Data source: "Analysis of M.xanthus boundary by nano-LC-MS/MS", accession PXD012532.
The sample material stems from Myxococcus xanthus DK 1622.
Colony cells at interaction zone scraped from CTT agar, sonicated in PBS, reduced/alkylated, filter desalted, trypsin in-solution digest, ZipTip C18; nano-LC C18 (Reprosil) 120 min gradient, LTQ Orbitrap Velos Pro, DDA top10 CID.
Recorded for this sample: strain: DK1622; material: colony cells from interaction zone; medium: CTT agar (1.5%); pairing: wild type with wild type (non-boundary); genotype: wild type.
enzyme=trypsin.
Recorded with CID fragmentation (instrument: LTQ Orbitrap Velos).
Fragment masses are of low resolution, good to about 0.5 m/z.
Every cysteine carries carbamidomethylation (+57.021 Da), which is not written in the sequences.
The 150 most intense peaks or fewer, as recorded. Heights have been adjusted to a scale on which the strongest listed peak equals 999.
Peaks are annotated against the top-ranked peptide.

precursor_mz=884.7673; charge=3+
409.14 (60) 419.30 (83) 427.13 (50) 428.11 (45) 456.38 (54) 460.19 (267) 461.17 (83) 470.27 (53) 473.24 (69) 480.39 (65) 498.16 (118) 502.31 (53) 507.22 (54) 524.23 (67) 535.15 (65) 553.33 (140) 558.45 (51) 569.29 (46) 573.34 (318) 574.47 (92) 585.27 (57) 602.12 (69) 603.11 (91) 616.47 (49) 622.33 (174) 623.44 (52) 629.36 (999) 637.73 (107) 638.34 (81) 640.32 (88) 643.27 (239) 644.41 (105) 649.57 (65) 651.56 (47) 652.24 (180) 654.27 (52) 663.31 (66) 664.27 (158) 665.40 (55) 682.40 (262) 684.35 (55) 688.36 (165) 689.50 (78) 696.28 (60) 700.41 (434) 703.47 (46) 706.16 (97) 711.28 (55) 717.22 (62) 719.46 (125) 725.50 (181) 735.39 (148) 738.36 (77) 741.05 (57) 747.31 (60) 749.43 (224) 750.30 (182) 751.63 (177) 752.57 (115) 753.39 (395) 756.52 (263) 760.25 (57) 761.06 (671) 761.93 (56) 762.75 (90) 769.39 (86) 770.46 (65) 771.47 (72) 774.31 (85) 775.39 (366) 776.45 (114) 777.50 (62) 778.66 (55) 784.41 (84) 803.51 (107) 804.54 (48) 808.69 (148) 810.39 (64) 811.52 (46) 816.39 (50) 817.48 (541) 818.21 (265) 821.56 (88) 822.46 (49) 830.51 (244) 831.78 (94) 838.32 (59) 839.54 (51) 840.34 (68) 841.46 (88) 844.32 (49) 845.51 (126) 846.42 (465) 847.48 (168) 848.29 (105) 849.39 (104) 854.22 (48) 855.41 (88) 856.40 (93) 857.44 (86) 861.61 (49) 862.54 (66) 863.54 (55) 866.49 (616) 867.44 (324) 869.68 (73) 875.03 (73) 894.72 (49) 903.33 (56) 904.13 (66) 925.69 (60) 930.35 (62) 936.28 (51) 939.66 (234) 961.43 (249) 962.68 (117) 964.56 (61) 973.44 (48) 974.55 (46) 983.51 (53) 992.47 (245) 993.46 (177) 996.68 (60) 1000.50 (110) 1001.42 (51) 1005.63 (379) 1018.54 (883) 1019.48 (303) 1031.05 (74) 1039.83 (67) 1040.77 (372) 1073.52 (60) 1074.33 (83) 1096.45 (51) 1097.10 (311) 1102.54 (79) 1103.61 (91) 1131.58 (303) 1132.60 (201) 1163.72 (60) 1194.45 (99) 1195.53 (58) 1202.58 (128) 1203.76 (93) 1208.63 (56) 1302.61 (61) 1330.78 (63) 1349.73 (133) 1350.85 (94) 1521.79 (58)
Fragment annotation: 460.19 -> y4, 573.34 -> y5, 688.36 -> y6, 775.39 -> y7, 846.42 -> y8, 961.43 -> y9, 1018.54 -> y10, 1131.58 -> y11, 1202.58 -> y12, 1349.73 -> y13, 1005.63 -> y19^2, 1074.33 -> y20^2, 1194.45 -> y22^2, 643.27 -> b5, 855.41 -> b7, 992.47 -> b8, 652.24 -> b11^2, 1521.79 -> b13, 761.06 -> b13^2, 818.21 -> b14^2, 939.66 -> b17^2, 1040.77 -> b19^2, 1097.10 -> b20^2, 1000.50 -> y10-H2O, 603.11 -> b16^3 or b10^2, 461.17 -> y4 13C, 574.47 -> y5 13C, 644.41 -> b5 13C, 689.50 -> y6 13C, 776.45 -> y7 13C, 847.48 -> y8 13C, 993.46 -> b8 13C, 1019.48 -> y10 13C, 1132.60 -> y11 13C, 1203.76 -> y12 13C, 1350.85 -> y13 13C
Plausible peptides:
1. YTLQHPDHPN[+0.9840]VFALGDASDLPTSR 75%
2. anything else 25%